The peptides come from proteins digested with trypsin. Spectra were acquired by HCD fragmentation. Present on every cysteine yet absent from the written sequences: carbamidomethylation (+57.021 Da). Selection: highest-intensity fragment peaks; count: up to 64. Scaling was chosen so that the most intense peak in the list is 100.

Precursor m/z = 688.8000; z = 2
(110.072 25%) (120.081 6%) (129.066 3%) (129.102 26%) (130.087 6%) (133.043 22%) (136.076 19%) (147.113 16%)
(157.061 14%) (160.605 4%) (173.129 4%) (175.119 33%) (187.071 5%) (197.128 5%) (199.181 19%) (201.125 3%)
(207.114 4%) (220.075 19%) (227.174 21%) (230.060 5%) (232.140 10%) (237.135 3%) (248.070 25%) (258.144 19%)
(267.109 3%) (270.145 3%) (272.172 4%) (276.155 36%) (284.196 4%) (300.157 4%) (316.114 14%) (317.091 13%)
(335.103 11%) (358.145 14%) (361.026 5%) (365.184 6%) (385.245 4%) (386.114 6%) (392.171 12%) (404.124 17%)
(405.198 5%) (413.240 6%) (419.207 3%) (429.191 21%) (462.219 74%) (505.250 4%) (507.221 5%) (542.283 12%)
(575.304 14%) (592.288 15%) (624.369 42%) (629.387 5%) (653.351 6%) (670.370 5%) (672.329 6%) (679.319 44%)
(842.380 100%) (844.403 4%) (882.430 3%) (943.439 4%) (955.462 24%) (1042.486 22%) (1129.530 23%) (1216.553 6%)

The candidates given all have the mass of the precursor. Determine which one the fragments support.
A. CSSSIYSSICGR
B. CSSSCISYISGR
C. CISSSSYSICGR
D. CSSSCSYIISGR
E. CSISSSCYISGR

CSSSIYSSICGR, candidate A.

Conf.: very strong
Matched peaks:
y1	175.119
y2	232.140
y3	392.171
y4	505.250
y5	592.288
y6	679.319
y7	842.380
y8	955.462
y9	1042.486
y10	1129.530
y11	1216.553
b2	248.070
b3	335.103
b2-H2O	230.060
b3-H2O	317.091
b4-H2O	404.124
a1	133.043
a2	220.075
internal SI-CO	173.129
internal SI	201.125
imm Y	136.076